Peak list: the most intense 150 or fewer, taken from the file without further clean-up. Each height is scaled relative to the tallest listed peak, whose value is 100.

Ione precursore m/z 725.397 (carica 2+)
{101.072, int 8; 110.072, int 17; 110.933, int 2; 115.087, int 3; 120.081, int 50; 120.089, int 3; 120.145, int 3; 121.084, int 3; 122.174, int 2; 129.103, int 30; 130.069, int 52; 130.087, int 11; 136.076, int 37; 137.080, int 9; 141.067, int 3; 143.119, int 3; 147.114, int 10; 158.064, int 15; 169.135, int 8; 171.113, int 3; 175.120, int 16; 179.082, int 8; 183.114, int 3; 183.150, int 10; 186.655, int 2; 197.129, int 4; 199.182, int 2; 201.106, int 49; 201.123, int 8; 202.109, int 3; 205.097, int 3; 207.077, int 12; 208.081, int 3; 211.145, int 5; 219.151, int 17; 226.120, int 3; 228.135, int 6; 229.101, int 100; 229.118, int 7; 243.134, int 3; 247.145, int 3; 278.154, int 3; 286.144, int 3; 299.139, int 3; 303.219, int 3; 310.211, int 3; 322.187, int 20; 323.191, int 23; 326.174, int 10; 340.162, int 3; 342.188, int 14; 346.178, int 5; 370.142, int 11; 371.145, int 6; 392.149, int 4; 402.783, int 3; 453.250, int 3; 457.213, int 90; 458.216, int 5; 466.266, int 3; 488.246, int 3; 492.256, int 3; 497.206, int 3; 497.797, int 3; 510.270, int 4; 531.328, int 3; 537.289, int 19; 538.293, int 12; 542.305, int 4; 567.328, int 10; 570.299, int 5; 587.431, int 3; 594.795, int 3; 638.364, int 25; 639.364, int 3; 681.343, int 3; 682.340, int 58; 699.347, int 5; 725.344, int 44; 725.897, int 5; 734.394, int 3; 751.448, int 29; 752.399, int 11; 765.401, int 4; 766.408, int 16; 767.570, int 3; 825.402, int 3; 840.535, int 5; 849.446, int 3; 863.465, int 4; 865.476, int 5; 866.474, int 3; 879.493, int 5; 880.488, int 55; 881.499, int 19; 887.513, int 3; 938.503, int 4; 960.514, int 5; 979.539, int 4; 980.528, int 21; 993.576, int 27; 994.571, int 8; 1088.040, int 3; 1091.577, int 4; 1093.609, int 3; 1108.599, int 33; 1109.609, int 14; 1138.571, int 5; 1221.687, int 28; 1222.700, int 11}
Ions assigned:
ion	m/z
y1 +K	147.114
y2 +R	303.219
y4 +TY	567.328
y5 +A	638.364
y6 +I	751.448
y7 +E	880.488
y8 +I	993.576
y9 +D	1108.599
y10 +L	1221.687
b1 +[+26.0157]-M	158.064
b2 +A	229.101
b3 +L	342.188
b4 +D	457.213
b5 +I	570.299
b6 +E	699.347
y1-H2O	129.103
y1-NH3	130.087
y7-NH3	863.465
y9-NH3	1091.577
a1	130.069
a2	201.106
a5	542.305
internal LD-CO	201.123
internal LD	229.118
internal IE	243.134
internal ATYR	492.256
imm. Y	136.076
imm. Y 13C	137.080
a2 13C	202.109
b4 13C	458.216
y5 13C	639.364
y7 13C	881.499
y8 13C	994.571
y9 13C	1109.609
y10 13C	1222.700
Interpretation: [+26.0157]-MALDIEIATYRK (prob. 0.85)
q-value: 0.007 | Neutral mass: 1448.779 Da

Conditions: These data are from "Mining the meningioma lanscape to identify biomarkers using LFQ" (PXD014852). The sample analysed here came from Homo sapiens. Recorded for this sample: material: brain tumor tissue; clinical group: meningioma. For digestion, trypsin was used. Fragment spectra were generated by HCD and measured on Q Exactive.